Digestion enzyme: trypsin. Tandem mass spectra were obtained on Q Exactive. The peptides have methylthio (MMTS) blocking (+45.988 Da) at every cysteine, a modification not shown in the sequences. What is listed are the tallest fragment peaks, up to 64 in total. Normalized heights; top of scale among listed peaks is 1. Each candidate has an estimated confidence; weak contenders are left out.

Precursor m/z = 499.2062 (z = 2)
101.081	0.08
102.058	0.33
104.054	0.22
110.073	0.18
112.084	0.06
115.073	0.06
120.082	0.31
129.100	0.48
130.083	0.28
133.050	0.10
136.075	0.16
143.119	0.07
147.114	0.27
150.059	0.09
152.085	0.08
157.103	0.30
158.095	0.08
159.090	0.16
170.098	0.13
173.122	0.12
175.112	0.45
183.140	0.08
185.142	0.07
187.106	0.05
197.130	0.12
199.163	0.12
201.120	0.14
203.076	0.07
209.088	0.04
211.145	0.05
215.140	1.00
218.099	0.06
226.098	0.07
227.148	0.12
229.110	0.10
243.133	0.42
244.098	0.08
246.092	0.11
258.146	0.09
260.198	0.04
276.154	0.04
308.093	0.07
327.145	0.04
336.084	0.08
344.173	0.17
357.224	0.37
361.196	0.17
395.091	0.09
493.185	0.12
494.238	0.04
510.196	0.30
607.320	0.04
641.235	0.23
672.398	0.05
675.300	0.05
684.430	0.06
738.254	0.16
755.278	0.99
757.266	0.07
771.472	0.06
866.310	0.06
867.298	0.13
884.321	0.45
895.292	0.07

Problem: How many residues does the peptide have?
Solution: It has 7 residues.

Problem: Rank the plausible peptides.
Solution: LENMCWR (confidence 99%)

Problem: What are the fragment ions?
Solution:
  104.054 immonium M
  159.090 immonium W
  215.140 a2
  243.133 b2
  246.092 internal NM
  336.084 internal CW
  344.173 y2-NH3
  361.196 y2
  510.196 y3
  641.235 y4
  738.254 y5-NH3
  755.278 y5
  866.310 y6-H2O
  867.298 y6-NH3
  884.321 y6

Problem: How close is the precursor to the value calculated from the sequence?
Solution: Error -0.1 ppm vs. calculated m/z 499.2063.

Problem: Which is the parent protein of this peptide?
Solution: Probable sucrose-phosphate synthase (SPS, Q43845), residues 75 to 81; the same sequence is also encoded elsewhere (other genes: 4).

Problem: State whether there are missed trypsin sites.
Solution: No missed sites.

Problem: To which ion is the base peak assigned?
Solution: The peak at m/z 215.140 belongs to a2, i.e. the first 2 residues (LE), charge 1+, minus CO.